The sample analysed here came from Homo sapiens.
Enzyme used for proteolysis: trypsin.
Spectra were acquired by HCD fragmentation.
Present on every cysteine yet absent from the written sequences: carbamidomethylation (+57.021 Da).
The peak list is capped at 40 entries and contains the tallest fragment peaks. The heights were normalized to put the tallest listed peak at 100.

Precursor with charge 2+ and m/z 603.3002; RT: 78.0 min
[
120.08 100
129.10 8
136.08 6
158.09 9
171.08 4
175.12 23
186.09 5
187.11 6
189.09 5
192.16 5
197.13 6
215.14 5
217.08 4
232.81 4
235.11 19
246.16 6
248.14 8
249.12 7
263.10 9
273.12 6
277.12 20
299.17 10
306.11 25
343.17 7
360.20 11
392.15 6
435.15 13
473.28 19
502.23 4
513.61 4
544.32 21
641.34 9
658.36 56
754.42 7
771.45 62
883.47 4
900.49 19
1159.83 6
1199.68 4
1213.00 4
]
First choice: [+43.0058]-DFELNALNAR 99%
Mods: carbamylation on the N-terminus
Formula: C51H80N16O18
Monoisotopic mass: 1204.5837 Da
Precursor mass error: +1.8 ppm
Backbone bonds with an ion: 8 of 9
Organism: Homo sapiens
Neutral mass: 1204.586 Da
Residues the ladder does not order: D1-F2
Peak labels:
- 120.08: Imm-F
- 158.09: y1-NH3
- 175.12: y1
- 186.09: int NA
- 246.16: y2
- 249.12: int FE-CO
- 277.12: int FE
- 299.17: int LNA
- 306.11: b2
- 343.17: y3-NH3
- 360.20: y3
- 435.15: b3
- 473.28: y4
- 544.32: y5
- 641.34: y6-NH3
- 658.36: y6
- 754.42: y7-NH3
- 771.45: y7
- 883.47: y8-NH3
- 900.49: y8